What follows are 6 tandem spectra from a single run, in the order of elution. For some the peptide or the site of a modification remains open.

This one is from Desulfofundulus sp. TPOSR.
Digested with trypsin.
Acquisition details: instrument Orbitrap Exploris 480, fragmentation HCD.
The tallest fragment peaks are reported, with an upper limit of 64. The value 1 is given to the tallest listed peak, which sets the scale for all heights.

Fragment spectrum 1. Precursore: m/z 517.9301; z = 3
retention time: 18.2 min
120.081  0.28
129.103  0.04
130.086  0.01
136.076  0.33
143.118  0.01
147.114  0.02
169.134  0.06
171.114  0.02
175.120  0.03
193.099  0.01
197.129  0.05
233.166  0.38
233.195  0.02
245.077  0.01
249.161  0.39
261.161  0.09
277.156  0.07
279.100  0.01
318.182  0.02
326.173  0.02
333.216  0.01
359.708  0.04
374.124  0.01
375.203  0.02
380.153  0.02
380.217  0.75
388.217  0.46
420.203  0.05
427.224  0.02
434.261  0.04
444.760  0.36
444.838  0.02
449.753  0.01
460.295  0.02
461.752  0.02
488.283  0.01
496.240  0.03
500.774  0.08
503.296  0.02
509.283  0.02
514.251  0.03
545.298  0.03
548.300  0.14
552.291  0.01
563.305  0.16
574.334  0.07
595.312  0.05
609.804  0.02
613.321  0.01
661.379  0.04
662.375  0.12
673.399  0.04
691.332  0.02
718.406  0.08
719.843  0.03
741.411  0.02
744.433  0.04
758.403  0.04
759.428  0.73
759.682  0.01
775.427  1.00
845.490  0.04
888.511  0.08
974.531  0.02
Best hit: LGYDEETAVAEAKR
Assignment confidence: highly likely
Molecular formula: C66H106N18O25
Protein: Glutamate synthase (NADPH/NADH) small chain (SAMN02745219_02206, A0A1M6I5E3)
Location: 31-44
Identified fragments:
120.081  0.28 unassigned
129.103  0.04 unassigned
130.086  0.01 unassigned
136.076  0.33 Y immonium
143.118  0.01 a2
147.114  0.02 unassigned
169.134  0.06 unassigned
171.114  0.02 b2
175.120  0.03 y1
193.099  0.01 unassigned
197.129  0.05 unassigned
233.166  0.38 unassigned
233.195  0.02 unassigned
245.077  0.01 unassigned
249.161  0.39 unassigned
261.161  0.09 unassigned
277.156  0.07 unassigned
279.100  0.01 unassigned
318.182  0.02 unassigned
326.173  0.02 unassigned
333.216  0.01 unassigned
359.708  0.04 unassigned
374.124  0.01 unassigned
375.203  0.02 unassigned
380.153  0.02 unassigned
380.217  0.75 unassigned
388.217  0.46 unassigned
420.203  0.05 unassigned
427.224  0.02 unassigned
434.261  0.04 unassigned
444.760  0.36 unassigned
444.838  0.02 unassigned
449.753  0.01 unassigned
460.295  0.02 unassigned
461.752  0.02 unassigned
488.283  0.01 unassigned
496.240  0.03 unassigned
500.774  0.08 unassigned
503.296  0.02 y4
509.283  0.02 unassigned
514.251  0.03 unassigned
545.298  0.03 unassigned
548.300  0.14 unassigned
552.291  0.01 y10^2
563.305  0.16 unassigned
574.334  0.07 y5
595.312  0.05 unassigned
609.804  0.02 y11^2
613.321  0.01 unassigned
661.379  0.04 unassigned
662.375  0.12 unassigned
673.399  0.04 y6
691.332  0.02 y12^2
718.406  0.08 unassigned
719.843  0.03 y13^2
741.411  0.02 unassigned
744.433  0.04 y7
758.403  0.04 unassigned
759.428  0.73 unassigned
759.682  0.01 unassigned
775.427  1.00 unassigned
845.490  0.04 y8
888.511  0.08 unassigned
974.531  0.02 y9

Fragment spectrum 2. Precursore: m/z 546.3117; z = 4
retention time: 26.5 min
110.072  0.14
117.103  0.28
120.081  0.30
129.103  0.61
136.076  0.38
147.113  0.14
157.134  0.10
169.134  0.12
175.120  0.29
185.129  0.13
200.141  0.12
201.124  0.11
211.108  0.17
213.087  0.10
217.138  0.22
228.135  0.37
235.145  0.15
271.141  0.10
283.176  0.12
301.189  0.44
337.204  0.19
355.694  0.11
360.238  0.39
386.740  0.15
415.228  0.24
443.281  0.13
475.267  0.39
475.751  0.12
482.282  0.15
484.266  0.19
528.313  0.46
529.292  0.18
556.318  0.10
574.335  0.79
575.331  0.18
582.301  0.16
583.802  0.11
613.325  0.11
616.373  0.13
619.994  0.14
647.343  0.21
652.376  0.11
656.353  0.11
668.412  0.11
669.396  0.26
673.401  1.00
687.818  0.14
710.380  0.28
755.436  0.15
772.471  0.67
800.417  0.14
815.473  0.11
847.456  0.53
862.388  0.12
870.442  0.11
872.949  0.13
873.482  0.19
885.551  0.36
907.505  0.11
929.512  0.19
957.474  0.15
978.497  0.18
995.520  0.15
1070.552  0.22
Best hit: VQNGVLKEND[Methyl]SVLVVVDGKR
Assignment confidence: less likely
Runners-up: VQNGVLKE[Methyl]NDSVLVVVDGKR (less likely); VQNGVLK[Methyl]ENDSVLVVVDGKR (less likely)
Identified fragments (top candidate):
110.072  0.14 unassigned
117.103  0.28 unassigned
120.081  0.30 unassigned
129.103  0.61 unassigned
136.076  0.38 unassigned
147.113  0.14 unassigned
157.134  0.10 unassigned
169.134  0.12 unassigned
175.120  0.29 y1
185.129  0.13 unassigned
200.141  0.12 a2
201.124  0.11 unassigned
211.108  0.17 b2-NH3
213.087  0.10 unassigned
217.138  0.22 unassigned
228.135  0.37 b2
235.145  0.15 unassigned
271.141  0.10 int(NGV)
283.176  0.12 unassigned
301.189  0.44 unassigned
337.204  0.19 y6^2
355.694  0.11 unassigned
360.238  0.39 y3
386.740  0.15 y7^2
415.228  0.24 unassigned
443.281  0.13 y8^2
475.267  0.39 y4
475.751  0.12 unassigned
482.282  0.15 unassigned
484.266  0.19 unassigned
528.313  0.46 unassigned
529.292  0.18 unassigned
556.318  0.10 y5-H2O
574.335  0.79 y5
575.331  0.18 unassigned
582.301  0.16 unassigned
583.802  0.11 unassigned
613.325  0.11 unassigned
616.373  0.13 unassigned
619.994  0.14 unassigned
647.343  0.21 unassigned
652.376  0.11 y18^3
656.353  0.11 unassigned
668.412  0.11 unassigned
669.396  0.26 unassigned
673.401  1.00 y6
687.818  0.14 unassigned
710.380  0.28 unassigned
755.436  0.15 y7-NH3
772.471  0.67 y7
800.417  0.14 unassigned
815.473  0.11 unassigned
847.456  0.53 unassigned
862.388  0.12 unassigned
870.442  0.11 unassigned
872.949  0.13 unassigned
873.482  0.19 unassigned
885.551  0.36 y8
907.505  0.11 unassigned
929.512  0.19 unassigned
957.474  0.15 unassigned
978.497  0.18 unassigned
995.520  0.15 unassigned
1070.552  0.22 unassigned

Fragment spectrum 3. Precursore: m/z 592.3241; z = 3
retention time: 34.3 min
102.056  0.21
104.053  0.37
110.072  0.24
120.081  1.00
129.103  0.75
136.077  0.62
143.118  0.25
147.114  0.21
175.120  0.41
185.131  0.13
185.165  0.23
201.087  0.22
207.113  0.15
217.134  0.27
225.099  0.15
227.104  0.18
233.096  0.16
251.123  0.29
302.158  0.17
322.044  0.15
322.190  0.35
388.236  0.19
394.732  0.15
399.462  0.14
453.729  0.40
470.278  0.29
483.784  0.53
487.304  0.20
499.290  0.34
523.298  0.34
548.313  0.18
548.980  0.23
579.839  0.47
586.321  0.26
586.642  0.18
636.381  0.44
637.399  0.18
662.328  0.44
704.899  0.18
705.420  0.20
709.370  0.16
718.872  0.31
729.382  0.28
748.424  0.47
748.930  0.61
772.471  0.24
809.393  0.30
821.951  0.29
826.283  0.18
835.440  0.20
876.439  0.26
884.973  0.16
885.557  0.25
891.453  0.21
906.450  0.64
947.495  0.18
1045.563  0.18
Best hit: MFSHLLPEFLVERR with an M+1 precursor
Assignment confidence: almost certain
Molecular formula: C82H128N22O20S
Protein: glutamate synthase (NADPH) (SAMN02745219_02639, A0A1M6JKX7)
Location: 1-14
Identified fragments:
102.056  0.21 E immonium
104.053  0.37 M immonium
110.072  0.24 H immonium
120.081  1.00 F immonium
129.103  0.75 unassigned
136.077  0.62 unassigned
143.118  0.25 unassigned
147.114  0.21 unassigned
175.120  0.41 y1
185.131  0.13 unassigned
185.165  0.23 unassigned
201.087  0.22 unassigned
207.113  0.15 unassigned
217.134  0.27 unassigned
225.099  0.15 unassigned
227.104  0.18 unassigned
233.096  0.16 unassigned
251.123  0.29 a2
302.158  0.17 unassigned
322.044  0.15 unassigned
322.190  0.35 unassigned
388.236  0.19 unassigned
394.732  0.15 unassigned
399.462  0.14 unassigned
453.729  0.40 unassigned
470.278  0.29 y11^3
483.784  0.53 unassigned
487.304  0.20 unassigned
499.290  0.34 y12^3
523.298  0.34 y8^2
548.313  0.18 y13^3
548.980  0.23 unassigned
579.839  0.47 y9^2
586.321  0.26 parent-NH3^3
586.642  0.18 unassigned
636.381  0.44 y10^2
637.399  0.18 unassigned
662.328  0.44 unassigned
704.899  0.18 y11^2
705.420  0.20 unassigned
709.370  0.16 unassigned
718.872  0.31 unassigned
729.382  0.28 b6
748.424  0.47 y12^2
748.930  0.61 y12^2+i
772.471  0.24 unassigned
809.393  0.30 unassigned
821.951  0.29 y13^2
826.283  0.18 unassigned
835.440  0.20 unassigned
876.439  0.26 unassigned
884.973  0.16 unassigned
885.557  0.25 unassigned
891.453  0.21 unassigned
906.450  0.64 unassigned
947.495  0.18 unassigned
1045.563  0.18 y8

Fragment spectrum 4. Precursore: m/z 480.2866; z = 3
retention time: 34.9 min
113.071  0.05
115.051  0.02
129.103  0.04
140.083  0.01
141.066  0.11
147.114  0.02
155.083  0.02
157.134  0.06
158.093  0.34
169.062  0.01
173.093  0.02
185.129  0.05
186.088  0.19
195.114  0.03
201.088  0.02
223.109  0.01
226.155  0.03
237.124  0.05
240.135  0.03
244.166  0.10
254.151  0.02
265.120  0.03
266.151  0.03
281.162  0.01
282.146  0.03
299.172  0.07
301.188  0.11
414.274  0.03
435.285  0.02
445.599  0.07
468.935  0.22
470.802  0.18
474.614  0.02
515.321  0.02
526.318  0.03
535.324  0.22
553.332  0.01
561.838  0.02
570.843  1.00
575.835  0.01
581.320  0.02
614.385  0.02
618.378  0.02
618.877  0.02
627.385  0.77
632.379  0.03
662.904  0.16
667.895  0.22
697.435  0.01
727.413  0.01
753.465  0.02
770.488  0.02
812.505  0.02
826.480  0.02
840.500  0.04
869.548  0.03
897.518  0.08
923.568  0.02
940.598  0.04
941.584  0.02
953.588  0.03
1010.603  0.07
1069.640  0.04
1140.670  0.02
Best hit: NALAEAVRVTLGPK
Assignment confidence: almost certain
Molecular formula: C63H111N19O19
Protein: Chaperonin GroEL (groEL, A0A1M6E6S5)
Location: 21-34
Identified fragments:
113.071  0.05 unassigned
115.051  0.02 unassigned
129.103  0.04 y1-H2O
140.083  0.01 unassigned
141.066  0.11 unassigned
147.114  0.02 y1
155.083  0.02 int(GP)
157.134  0.06 int(AL-CO)
158.093  0.34 a2
169.062  0.01 b2-NH3
173.093  0.02 int(AE-CO)
185.129  0.05 int(AL)
186.088  0.19 b2
195.114  0.03 unassigned
201.088  0.02 int(AE)
223.109  0.01 unassigned
226.155  0.03 y2-H2O
237.124  0.05 unassigned
240.135  0.03 unassigned
244.166  0.10 y2
254.151  0.02 unassigned
265.120  0.03 unassigned
266.151  0.03 unassigned
281.162  0.01 b3-H2O
282.146  0.03 b3-NH3
299.172  0.07 b3
301.188  0.11 y3
414.274  0.03 y4
435.285  0.02 y8^2
445.599  0.07 unassigned
468.935  0.22 unassigned
470.802  0.18 y9^2
474.614  0.02 parent-NH3^3
515.321  0.02 y5
526.318  0.03 y10-H2O^2
535.324  0.22 y10^2
553.332  0.01 unassigned
561.838  0.02 y11-H2O^2
570.843  1.00 y11^2
575.835  0.01 unassigned
581.320  0.02 unassigned
614.385  0.02 y6
618.378  0.02 y12-H2O^2
618.877  0.02 y12-NH3^2
627.385  0.77 y12^2
632.379  0.03 unassigned
662.904  0.16 y13^2
667.895  0.22 unassigned
697.435  0.01 unassigned
727.413  0.01 unassigned
753.465  0.02 y7-NH3
770.488  0.02 y7
812.505  0.02 unassigned
826.480  0.02 unassigned
840.500  0.04 unassigned
869.548  0.03 unassigned
897.518  0.08 unassigned
923.568  0.02 y9-NH3
940.598  0.04 y9
941.584  0.02 unassigned
953.588  0.03 unassigned
1010.603  0.07 unassigned
1069.640  0.04 y10
1140.670  0.02 y11

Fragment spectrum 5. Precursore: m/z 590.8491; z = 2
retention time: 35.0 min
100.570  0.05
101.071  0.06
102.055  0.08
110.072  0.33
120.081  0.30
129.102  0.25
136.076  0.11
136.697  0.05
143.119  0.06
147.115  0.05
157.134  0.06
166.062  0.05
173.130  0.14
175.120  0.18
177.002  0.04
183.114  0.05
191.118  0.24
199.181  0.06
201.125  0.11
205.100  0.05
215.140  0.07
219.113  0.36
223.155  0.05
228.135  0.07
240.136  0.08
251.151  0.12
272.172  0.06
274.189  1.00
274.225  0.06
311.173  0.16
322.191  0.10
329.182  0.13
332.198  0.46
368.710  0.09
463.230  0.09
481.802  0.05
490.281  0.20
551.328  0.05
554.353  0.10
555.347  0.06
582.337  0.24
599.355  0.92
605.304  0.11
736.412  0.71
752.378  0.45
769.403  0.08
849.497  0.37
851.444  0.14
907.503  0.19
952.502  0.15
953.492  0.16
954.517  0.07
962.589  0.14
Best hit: AFIIHPLDVR
Assignment confidence: almost certain
Molecular formula: C56H89N15O13
Protein: Predicted amino acid dehydrogenase (SAMN02745219_02727, A0A1M6JXE3)
Location: 5-14
Identified fragments:
100.570  0.05 unassigned
101.071  0.06 unassigned
102.055  0.08 unassigned
110.072  0.33 H immonium
120.081  0.30 F immonium
129.102  0.25 unassigned
136.076  0.11 unassigned
136.697  0.05 unassigned
143.119  0.06 unassigned
147.115  0.05 unassigned
157.134  0.06 unassigned
166.062  0.05 unassigned
173.130  0.14 unassigned
175.120  0.18 y1
177.002  0.04 unassigned
183.114  0.05 unassigned
191.118  0.24 a2
199.181  0.06 unassigned
201.125  0.11 unassigned
205.100  0.05 unassigned
215.140  0.07 unassigned
219.113  0.36 b2
223.155  0.05 int(IH-CO)
228.135  0.07 unassigned
240.136  0.08 unassigned
251.151  0.12 int(IH)
272.172  0.06 unassigned
274.189  1.00 y2
274.225  0.06 unassigned
311.173  0.16 unassigned
322.191  0.10 unassigned
329.182  0.13 unassigned
332.198  0.46 b3
368.710  0.09 y6^2
463.230  0.09 int(HPLD)
481.802  0.05 unassigned
490.281  0.20 unassigned
551.328  0.05 unassigned
554.353  0.10 unassigned
555.347  0.06 unassigned
582.337  0.24 b5
599.355  0.92 y5
605.304  0.11 unassigned
736.412  0.71 y6
752.378  0.45 unassigned
769.403  0.08 unassigned
849.497  0.37 y7
851.444  0.14 unassigned
907.503  0.19 b8
952.502  0.15 unassigned
953.492  0.16 unassigned
954.517  0.07 unassigned
962.589  0.14 y8

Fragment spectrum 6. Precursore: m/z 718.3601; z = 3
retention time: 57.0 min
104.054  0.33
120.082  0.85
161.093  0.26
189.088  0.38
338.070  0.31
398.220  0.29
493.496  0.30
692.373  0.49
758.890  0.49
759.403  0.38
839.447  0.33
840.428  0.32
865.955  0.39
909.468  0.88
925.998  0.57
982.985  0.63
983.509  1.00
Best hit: STFSDVAATVAELFGLSYPR with a sodium ion in place of a proton (+21.982 Da) (unlocalised)
Assignment confidence: about even
Identified fragments:
104.054  0.33 unassigned
120.082  0.85 F immonium
161.093  0.26 a2
189.088  0.38 b2
338.070  0.31 unassigned
398.220  0.29 unassigned
493.496  0.30 unassigned
692.373  0.49 y6
758.890  0.49 y14^2
759.403  0.38 unassigned
839.447  0.33 y7
840.428  0.32 unassigned
865.955  0.39 y16^2
909.468  0.88 y17^2
925.998  0.57 unassigned
982.985  0.63 y18^2
983.509  1.00 unassigned